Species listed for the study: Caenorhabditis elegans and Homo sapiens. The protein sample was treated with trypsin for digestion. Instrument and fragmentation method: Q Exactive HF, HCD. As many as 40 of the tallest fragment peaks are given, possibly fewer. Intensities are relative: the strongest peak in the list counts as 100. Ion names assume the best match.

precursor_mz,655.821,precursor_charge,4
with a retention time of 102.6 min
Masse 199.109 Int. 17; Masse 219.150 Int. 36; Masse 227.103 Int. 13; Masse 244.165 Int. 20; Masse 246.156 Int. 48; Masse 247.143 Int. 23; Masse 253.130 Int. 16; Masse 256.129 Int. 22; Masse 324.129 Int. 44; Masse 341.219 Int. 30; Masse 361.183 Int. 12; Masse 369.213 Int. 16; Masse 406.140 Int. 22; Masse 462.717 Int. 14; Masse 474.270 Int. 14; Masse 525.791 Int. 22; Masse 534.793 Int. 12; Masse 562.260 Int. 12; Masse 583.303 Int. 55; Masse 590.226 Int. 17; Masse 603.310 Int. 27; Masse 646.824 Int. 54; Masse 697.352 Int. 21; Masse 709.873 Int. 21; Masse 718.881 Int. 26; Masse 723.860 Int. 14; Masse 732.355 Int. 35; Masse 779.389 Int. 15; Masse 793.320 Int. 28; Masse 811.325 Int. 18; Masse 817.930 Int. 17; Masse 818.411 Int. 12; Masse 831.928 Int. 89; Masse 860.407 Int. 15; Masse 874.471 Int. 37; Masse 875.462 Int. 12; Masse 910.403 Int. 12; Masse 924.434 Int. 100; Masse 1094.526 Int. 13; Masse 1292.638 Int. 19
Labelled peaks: 562.260 = y4+; 924.434 = y7+; 462.717 = y7++; 1094.526 = y9+; 1292.638 = y11+; 646.824 = y11++; 697.352 = y12++; 811.325 = b7+; 910.403 = b8+; 723.860 = y13-H2O++; 406.140 = b3-H2O+; 793.320 = b7-H2O+; 256.129 = internal-PTG; 369.213 = internal-VATP
Possible identities:
1. EFM(ox)TTQGVFVATPTGIPHQHYDK (prob. 90%)
Molecular formula: C118H174N30O36S | Calculated mass: 2619.2428 Da | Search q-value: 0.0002 | Protein match: Uncharacterized protein (C46G7.2, O02141) | Measured neutral mass: 2619.255 Da | Order taken from the database: E1-G7, F9-A11, P13-T14, G15-I16, P17-Q19, H20-K23